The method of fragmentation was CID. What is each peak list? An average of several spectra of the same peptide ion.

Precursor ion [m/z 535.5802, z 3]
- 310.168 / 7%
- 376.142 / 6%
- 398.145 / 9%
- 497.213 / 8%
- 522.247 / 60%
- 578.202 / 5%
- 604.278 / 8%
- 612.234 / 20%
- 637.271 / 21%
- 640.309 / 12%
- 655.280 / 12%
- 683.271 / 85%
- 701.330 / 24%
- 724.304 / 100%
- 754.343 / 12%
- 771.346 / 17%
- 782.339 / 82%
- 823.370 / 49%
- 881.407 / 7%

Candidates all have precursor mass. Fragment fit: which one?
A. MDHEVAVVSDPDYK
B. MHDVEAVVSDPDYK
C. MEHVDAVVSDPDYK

MEHVDAVVSDPDYK, candidate C. The b and y ion matches total 9 for A, 9 for B and 12 for C.

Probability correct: 99%
Assigned peaks: y2 310.168, y4 522.247, y5 637.271, y6 724.304, y7 823.370, y11^2 604.278, b3 398.145, b4 497.213, b5 612.234, b6 683.271, b7 782.339, b8 881.407, a6 655.280, a7 754.343, int(PDY) 376.142